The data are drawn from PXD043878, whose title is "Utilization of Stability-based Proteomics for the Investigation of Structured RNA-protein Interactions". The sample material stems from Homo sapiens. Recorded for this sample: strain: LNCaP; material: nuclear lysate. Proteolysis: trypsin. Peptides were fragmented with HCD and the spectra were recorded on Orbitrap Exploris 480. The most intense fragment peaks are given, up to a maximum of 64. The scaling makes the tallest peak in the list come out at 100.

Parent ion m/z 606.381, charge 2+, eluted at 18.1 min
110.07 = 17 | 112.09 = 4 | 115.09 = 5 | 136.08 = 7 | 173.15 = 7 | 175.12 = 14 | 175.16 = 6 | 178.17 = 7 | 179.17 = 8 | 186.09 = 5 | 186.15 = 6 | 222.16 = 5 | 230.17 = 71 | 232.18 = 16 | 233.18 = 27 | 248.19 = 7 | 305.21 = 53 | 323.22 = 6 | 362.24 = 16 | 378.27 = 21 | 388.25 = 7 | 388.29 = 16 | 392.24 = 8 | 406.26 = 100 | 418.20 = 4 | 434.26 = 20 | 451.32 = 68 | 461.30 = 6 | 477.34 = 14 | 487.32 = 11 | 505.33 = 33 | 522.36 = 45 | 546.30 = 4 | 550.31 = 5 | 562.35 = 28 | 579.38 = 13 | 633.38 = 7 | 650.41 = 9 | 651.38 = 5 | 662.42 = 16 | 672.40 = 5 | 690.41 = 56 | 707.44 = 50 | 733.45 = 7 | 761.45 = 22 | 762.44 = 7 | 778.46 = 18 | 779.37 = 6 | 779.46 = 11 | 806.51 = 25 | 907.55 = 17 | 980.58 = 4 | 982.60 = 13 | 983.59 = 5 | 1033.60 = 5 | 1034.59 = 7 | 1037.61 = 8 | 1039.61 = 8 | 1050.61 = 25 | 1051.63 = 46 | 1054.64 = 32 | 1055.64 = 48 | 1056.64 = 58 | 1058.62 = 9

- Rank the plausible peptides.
  - [+304.2071]-SLGAGAK[+304.2071] | 99%

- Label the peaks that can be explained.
  451.32  y(1)
522.36  y(2)
579.38  y(3)
650.41  y(4)
707.44  y(5)
392.24  b(1)
505.33  b(2)
562.35  b(3)
633.38  b(4)
690.41  b(5)
761.45  b(6)
487.32  b(2)-H2O
672.40  b(5)-H2O
477.34  a(2)
662.42  a(5)
186.09  internal GAG
305.21  cleaved tag

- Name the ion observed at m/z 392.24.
  m/z 392.24 is identified as b(1), representing the first residue (S), charge 1+.